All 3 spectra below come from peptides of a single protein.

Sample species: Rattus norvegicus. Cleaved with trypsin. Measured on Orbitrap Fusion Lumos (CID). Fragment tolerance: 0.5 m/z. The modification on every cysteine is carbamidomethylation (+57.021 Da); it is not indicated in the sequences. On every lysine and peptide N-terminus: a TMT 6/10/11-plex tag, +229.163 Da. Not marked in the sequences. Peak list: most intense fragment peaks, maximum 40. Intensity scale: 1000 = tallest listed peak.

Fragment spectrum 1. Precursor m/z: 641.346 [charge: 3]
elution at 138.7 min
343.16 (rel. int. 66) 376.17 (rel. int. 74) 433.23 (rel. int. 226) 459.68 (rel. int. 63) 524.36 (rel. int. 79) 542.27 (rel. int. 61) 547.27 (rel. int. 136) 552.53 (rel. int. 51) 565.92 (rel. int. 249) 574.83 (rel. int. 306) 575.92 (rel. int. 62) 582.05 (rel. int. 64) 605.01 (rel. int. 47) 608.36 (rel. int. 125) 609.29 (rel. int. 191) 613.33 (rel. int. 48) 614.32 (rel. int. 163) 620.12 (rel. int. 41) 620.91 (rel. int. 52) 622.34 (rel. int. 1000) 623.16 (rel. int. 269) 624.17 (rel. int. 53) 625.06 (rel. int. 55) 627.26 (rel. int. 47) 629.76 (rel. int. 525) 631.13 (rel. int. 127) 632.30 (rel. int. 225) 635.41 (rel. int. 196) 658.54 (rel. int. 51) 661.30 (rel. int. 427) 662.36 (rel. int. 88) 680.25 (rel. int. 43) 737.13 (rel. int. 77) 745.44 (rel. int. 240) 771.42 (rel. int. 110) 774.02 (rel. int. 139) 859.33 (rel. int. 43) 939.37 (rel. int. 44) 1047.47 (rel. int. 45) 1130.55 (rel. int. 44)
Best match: DEIAIM(ox)ETINNGK
ID confidence: confident, 99%
Marked peaks:
343.16 (rel. int. 66) [unknown] 376.17 (rel. int. 74) [y1+] 433.23 (rel. int. 226) [y2+] 459.68 (rel. int. 63) [b6++] 524.36 (rel. int. 79) [b7++] 542.27 (rel. int. 61) [unknown] 547.27 (rel. int. 136) [y3+] 552.53 (rel. int. 51) [unknown] 565.92 (rel. int. 249) [b8-H2O++] 574.83 (rel. int. 306) [b8++] 575.92 (rel. int. 62) [unknown] 582.05 (rel. int. 64) [unknown] 605.01 (rel. int. 47) [unknown] 608.36 (rel. int. 125) [unknown] 609.29 (rel. int. 191) [unknown] 613.33 (rel. int. 48) [unknown] 614.32 (rel. int. 163) [unknown] 620.12 (rel. int. 41) [unknown] 620.91 (rel. int. 52) [unknown] 622.34 (rel. int. 1000) [b9-H2O++] 623.16 (rel. int. 269) [unknown] 624.17 (rel. int. 53) [unknown] 625.06 (rel. int. 55) [unknown] 627.26 (rel. int. 47) [unknown] 629.76 (rel. int. 525) [unknown] 631.13 (rel. int. 127) [b9++] 632.30 (rel. int. 225) [unknown] 635.41 (rel. int. 196) [precursor-H2O+++] 658.54 (rel. int. 51) [unknown] 661.30 (rel. int. 427) [y4+] 662.36 (rel. int. 88) [y4+ iso1] 680.25 (rel. int. 43) [unknown] 737.13 (rel. int. 77) [unknown] 745.44 (rel. int. 240) [b11++] 771.42 (rel. int. 110) [b5+] 774.02 (rel. int. 139) [b12++] 859.33 (rel. int. 43) [unknown] 939.37 (rel. int. 44) [unknown] 1047.47 (rel. int. 45) [b7+] 1130.55 (rel. int. 44) [b8-H2O+]

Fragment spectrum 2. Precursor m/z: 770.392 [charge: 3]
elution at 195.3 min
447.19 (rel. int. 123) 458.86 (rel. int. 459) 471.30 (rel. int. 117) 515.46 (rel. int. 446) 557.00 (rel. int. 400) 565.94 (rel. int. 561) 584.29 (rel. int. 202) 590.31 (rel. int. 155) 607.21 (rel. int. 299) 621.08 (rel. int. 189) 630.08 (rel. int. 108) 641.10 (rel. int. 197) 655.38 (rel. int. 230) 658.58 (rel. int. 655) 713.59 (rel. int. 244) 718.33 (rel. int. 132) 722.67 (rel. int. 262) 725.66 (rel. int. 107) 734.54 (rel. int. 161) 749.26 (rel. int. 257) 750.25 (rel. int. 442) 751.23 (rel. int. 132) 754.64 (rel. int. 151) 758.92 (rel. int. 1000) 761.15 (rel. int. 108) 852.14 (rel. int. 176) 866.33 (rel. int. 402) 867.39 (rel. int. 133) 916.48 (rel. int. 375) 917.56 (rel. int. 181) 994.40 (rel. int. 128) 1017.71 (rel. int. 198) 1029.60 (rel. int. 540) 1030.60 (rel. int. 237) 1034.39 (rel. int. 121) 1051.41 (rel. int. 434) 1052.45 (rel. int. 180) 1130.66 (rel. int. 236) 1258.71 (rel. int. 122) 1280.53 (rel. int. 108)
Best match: GALLANFLTQGQVCCNGTR
ID confidence: confident, 99%
Marked peaks:
447.19 (rel. int. 123) [y4+] 458.86 (rel. int. 459) [b7++] 471.30 (rel. int. 117) [b3+] 515.46 (rel. int. 446) [b8++] 557.00 (rel. int. 400) [b9-H2O++] 565.94 (rel. int. 561) [b9++] 584.29 (rel. int. 202) [b4+] 590.31 (rel. int. 155) [y10++] 607.21 (rel. int. 299) [y5+] 621.08 (rel. int. 189) [b10-H2O++] 630.08 (rel. int. 108) [b10++] 641.10 (rel. int. 197) [y11++] 655.38 (rel. int. 230) [b5+] 658.58 (rel. int. 655) [b11++] 713.59 (rel. int. 244) [b12-H2O++] 718.33 (rel. int. 132) [unknown] 722.67 (rel. int. 262) [b12++] 725.66 (rel. int. 107) [unknown] 734.54 (rel. int. 161) [unknown] 749.26 (rel. int. 257) [y6-H2O+] 750.25 (rel. int. 442) [y6-NH3+] 751.23 (rel. int. 132) [y6-NH3+ iso1] 754.64 (rel. int. 151) [unknown] 758.92 (rel. int. 1000) [unknown] 761.15 (rel. int. 108) [unknown] 852.14 (rel. int. 176) [b14++] 866.33 (rel. int. 402) [y7+] 867.39 (rel. int. 133) [y7+ iso1] 916.48 (rel. int. 375) [b7+] 917.56 (rel. int. 181) [b7+ iso1] 994.40 (rel. int. 128) [y8+] 1017.71 (rel. int. 198) [b17++] 1029.60 (rel. int. 540) [b8+] 1030.60 (rel. int. 237) [b8+ iso1] 1034.39 (rel. int. 121) [y9-NH3+] 1051.41 (rel. int. 434) [y9+] 1052.45 (rel. int. 180) [y9+ iso1] 1130.66 (rel. int. 236) [b9+] 1258.71 (rel. int. 122) [b10+] 1280.53 (rel. int. 108) [y11+]

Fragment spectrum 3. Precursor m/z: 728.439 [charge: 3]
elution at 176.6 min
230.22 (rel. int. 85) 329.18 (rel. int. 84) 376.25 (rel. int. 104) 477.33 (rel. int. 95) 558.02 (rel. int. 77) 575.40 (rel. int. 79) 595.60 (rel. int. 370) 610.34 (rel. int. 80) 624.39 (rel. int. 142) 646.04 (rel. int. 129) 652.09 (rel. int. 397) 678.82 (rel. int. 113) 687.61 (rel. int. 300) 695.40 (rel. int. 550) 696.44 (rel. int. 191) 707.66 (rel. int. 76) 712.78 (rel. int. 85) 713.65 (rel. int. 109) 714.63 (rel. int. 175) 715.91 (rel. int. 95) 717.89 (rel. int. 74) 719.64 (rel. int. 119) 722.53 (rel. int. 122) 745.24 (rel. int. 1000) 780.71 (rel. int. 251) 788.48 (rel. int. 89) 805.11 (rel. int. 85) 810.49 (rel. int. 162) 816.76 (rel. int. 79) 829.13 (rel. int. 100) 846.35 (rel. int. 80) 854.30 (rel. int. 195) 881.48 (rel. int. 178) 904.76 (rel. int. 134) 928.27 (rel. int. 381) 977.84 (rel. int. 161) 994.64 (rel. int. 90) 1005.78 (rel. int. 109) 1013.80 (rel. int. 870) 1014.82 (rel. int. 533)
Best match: VFVQKEIADAFTK
ID confidence: confident, 99%
Marked peaks:
230.22 (rel. int. 85) [unknown] 329.18 (rel. int. 84) [b1+] 376.25 (rel. int. 104) [y1+] 477.33 (rel. int. 95) [y2+] 558.02 (rel. int. 77) [unknown] 575.40 (rel. int. 79) [b3+] 595.60 (rel. int. 370) [b6++] 610.34 (rel. int. 80) [unknown] 624.39 (rel. int. 142) [y3+] 646.04 (rel. int. 129) [unknown] 652.09 (rel. int. 397) [b7++] 678.82 (rel. int. 113) [unknown] 687.61 (rel. int. 300) [b8++] 695.40 (rel. int. 550) [y4+] 696.44 (rel. int. 191) [y4+ iso1] 707.66 (rel. int. 76) [unknown] 712.78 (rel. int. 85) [unknown] 713.65 (rel. int. 109) [unknown] 714.63 (rel. int. 175) [unknown] 715.91 (rel. int. 95) [unknown] 717.89 (rel. int. 74) [unknown] 719.64 (rel. int. 119) [unknown] 722.53 (rel. int. 122) [precursor-H2O+++] 745.24 (rel. int. 1000) [b9++] 780.71 (rel. int. 251) [b10++] 788.48 (rel. int. 89) [unknown] 805.11 (rel. int. 85) [y10++] 810.49 (rel. int. 162) [y5+] 816.76 (rel. int. 79) [unknown] 829.13 (rel. int. 100) [unknown] 846.35 (rel. int. 80) [unknown] 854.30 (rel. int. 195) [b11++ or y11++] 881.48 (rel. int. 178) [y6+] 904.76 (rel. int. 134) [b12++] 928.27 (rel. int. 381) [y12++] 977.84 (rel. int. 161) [unknown] 994.64 (rel. int. 90) [y7+] 1005.78 (rel. int. 109) [unknown] 1013.80 (rel. int. 870) [unknown] 1014.82 (rel. int. 533) [unknown]

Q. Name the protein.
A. 4-trimethylaminobutyraldehyde dehydrogenase (Aldh9a1, Q9JLJ3).

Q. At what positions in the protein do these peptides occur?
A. DEIAIMETINNGK (89-101), GALLANFLTQGQVCCNGTR (275-293), VFVQKEIADAFTK (294-306).

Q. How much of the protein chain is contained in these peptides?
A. 9% (45 of 494 residues).